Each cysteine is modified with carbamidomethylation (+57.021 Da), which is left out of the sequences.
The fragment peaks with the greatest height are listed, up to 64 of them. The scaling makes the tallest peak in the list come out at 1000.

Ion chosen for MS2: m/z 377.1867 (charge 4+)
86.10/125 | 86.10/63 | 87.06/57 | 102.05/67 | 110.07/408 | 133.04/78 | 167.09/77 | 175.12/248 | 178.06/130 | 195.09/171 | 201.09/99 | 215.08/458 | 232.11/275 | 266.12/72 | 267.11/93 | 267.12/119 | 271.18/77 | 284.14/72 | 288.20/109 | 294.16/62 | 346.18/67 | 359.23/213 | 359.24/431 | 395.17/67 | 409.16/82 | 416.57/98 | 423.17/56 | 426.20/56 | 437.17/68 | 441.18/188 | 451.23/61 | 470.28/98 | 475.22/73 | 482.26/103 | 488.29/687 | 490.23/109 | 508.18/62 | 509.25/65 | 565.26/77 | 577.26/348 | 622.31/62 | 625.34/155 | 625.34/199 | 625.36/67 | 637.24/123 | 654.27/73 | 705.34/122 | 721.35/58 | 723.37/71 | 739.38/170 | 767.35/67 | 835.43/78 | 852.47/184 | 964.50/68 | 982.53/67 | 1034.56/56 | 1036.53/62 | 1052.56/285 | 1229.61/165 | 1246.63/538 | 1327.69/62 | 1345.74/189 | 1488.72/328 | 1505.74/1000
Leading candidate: CVGHAEINHEALR (prob. 75%) / CVGHAEINHEAIR (prob. 25%)
Precursor neutral mass: 1504.718 Da
Peaks accounted for (top candidate): immonium L/I 86.10 | immonium N 87.06 | immonium E 102.05 | immonium H 110.07 | a1 133.04 | internal GH-CO 167.09 | y1 175.12 | internal GH 195.09 | internal AE 201.09 | a2 232.11 | internal GHA 266.12 | internal HE 267.11 | y2-NH3 271.18 | y2 288.20 | y3 359.24 | internal GHAE 395.17 | internal HAEI 451.23 | y8-H2O(2+) 482.26 | y4 488.29 | y5 625.34 | b6 654.27 | y6 739.38 | b7 767.35 | y7-NH3 835.43 | y7 852.47 | y8-NH3 964.50 | y9 1052.56 | y11-NH3 1229.61 | y11 1246.63 | y12-H2O 1327.69 | p 1505.74

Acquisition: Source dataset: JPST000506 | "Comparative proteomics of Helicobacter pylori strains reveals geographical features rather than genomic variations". Experimental condition: organism: Helicobacter pylori. The proteins were cleaved with trypsin.